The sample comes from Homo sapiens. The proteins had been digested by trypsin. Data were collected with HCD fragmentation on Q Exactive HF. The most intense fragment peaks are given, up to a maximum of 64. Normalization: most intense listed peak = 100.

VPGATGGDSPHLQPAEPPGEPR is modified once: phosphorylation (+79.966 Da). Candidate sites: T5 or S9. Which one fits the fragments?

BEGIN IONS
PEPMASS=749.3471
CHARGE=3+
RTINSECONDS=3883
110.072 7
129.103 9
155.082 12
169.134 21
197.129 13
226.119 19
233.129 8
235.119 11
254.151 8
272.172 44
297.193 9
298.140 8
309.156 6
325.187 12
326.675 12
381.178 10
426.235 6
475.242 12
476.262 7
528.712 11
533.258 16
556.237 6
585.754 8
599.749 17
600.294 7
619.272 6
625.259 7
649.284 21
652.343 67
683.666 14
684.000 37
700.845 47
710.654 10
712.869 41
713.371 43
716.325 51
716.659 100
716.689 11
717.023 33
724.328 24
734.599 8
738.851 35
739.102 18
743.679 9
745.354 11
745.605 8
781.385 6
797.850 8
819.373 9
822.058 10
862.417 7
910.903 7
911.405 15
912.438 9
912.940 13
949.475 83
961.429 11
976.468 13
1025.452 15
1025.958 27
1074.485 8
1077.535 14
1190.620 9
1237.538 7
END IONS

Answer: S9 (VPGATGGDS[Phospho]PHLQPAEPPGEPR). b5 at 426.235 and y17++ at 910.903 can be explained by S9 but not by T5.

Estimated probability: 99%
Peaks accounted for:
- y2, 272.172
- y6, 652.343
- y6++, 326.675
- y7, 781.385
- y9, 949.475
- y9++, 475.242
- y10, 1077.535
- y11, 1190.620
- y13++, 712.869
- y17++, 910.903
- y18++, 961.429
- y20++, 1025.452
- y21+++, 716.325
- b2, 197.129
- b3, 254.151
- b4, 325.187
- b5, 426.235
- b11++, 528.712
- b13++, 649.284
- b16++, 797.850
- y18-H3PO4++, 912.438
- y20-H3PO4++, 976.468
- b9-H3PO4, 724.328
- b13-H3PO4++, 600.294
- a2, 169.134
- a4, 297.193
- prec-H3PO4+++, 716.689
- prec-NH3+++, 743.679
- int. PG, 155.082
- int. QP, 226.119
- int. PH, 235.119
- int. PAE, 298.140
- int. EPPG, 381.178
- int. PHLQ, 476.262
- imm(H), 110.072
- y13++ isotope, 713.371
- y21+++ isotope, 716.659
- y17++ isotope, 911.405
- y18-H3PO4++ isotope, 912.940
- y20++ isotope, 1025.958